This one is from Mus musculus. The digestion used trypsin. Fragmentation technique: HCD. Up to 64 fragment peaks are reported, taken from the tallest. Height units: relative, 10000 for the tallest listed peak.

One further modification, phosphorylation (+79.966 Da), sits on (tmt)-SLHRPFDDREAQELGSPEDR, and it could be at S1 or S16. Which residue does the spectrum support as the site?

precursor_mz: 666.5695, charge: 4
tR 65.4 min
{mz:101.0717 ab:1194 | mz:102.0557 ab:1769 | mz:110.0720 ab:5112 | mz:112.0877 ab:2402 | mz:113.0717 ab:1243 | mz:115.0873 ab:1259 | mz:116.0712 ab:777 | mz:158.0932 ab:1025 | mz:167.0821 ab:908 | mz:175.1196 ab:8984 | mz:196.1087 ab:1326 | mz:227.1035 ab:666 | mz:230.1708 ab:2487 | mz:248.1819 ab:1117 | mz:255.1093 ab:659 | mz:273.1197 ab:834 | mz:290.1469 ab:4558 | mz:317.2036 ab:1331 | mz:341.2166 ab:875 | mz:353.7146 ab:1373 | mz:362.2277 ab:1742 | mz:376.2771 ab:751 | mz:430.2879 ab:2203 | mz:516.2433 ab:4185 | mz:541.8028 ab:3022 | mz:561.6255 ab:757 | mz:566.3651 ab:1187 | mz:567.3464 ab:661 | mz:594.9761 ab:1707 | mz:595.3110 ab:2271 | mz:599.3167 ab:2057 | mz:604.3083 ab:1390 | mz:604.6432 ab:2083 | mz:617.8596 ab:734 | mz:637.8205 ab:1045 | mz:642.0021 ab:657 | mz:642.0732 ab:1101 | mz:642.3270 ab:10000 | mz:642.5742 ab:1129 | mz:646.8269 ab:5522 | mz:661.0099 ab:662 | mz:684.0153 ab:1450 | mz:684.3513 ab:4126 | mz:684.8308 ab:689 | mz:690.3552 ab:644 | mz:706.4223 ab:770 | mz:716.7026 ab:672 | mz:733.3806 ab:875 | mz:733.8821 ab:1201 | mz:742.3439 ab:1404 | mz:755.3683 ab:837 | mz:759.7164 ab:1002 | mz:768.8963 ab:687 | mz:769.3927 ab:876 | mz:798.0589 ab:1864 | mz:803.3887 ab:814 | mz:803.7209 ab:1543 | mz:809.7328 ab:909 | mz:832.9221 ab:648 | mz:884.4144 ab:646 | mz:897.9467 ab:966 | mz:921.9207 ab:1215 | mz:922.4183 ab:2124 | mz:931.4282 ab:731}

S16 fits b2 at 430.2879, b7 2+ at 541.8028 and b8 2+ at 599.3167; the alternative, S1, fails to. S16 carries the modification: (tmt)-SLHRPFDDREAQELGS(ph)PEDR.

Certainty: 99%
Fragment matches: {"immonium Q": 101.07, "immonium E": 102.06, "immonium H": 110.07, "immonium R-NH3": 112.09, "y1-NH3": 158.09, "y1": 175.12, "internal PE": 227.10, "tag ion": 230.17, "y2-NH3": 273.12, "y2": 290.15, "b1": 317.20, "b4-NH3 2+": 353.71, "b4 2+": 362.23, "b2": 430.29, "y4": 516.24, "b7 2+": 541.80, "b3": 567.35, "b8 2+": 599.32, "b13 3+": 604.31, "b13 3+ 13C": 604.64, "b14 3+": 642.00, "parent-H3PO4 4+": 642.07, "b15 3+": 661.01, "y12-H3PO4 2+": 684.83, "b4-NH3": 706.42, "b10-NH3 2+": 733.38, "b10-NH3 2+ 13C": 733.88, "y13-H3PO4 2+": 742.34, "y7-H3PO4": 755.37, "b11-NH3 2+": 768.90, "b11-NH3 2+ 13C": 769.39, "b12-NH3 2+": 832.92, "y8-H3PO4": 884.41, "y16-H3PO4 2+": 921.92, "y16-H3PO4 2+ 13C": 922.42}